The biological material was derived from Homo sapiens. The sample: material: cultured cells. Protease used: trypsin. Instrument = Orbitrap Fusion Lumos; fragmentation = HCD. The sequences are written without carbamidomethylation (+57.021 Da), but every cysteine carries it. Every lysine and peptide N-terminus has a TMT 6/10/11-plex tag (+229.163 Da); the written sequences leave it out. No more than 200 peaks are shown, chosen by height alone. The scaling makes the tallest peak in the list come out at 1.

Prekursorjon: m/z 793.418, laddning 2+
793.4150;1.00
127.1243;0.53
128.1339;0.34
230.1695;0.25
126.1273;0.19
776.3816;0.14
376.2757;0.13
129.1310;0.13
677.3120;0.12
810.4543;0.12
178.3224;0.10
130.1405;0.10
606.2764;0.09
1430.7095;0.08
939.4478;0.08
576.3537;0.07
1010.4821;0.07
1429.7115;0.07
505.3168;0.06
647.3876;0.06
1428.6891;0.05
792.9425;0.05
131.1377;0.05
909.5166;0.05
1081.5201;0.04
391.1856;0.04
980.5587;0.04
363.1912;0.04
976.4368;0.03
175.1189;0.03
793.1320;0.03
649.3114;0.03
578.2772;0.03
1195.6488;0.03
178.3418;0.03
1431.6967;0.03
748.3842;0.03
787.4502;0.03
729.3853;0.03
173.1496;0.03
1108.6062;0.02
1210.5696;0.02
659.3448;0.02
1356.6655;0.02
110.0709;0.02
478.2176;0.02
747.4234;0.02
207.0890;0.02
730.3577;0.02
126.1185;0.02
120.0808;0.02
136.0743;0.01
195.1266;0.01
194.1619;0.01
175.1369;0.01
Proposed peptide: CSQ(deam)AVYAAEK
Confidence: 35%
Could also be: other (65%)
Peak assignments: 126.12 = tag reporter; 126.13 = tag reporter; 127.12 = tag reporter; 128.13 = tag reporter; 129.13 = tag reporter; 130.14 = tag reporter; 131.14 = tag reporter; 136.07 = imm Y; 230.17 = intact tag; 376.28 = y1; 505.32 = y2; 576.35 = y3; 578.28 = a3; 606.28 = b3; 647.39 = y4; 677.31 = b4; 748.38 = a5; 776.38 = b5; 793.42 = parent²⁺; 810.45 = y5; 909.52 = y6; 939.45 = b6; 980.56 = y7; 1010.48 = b7; 1081.52 = b8; 1210.57 = b9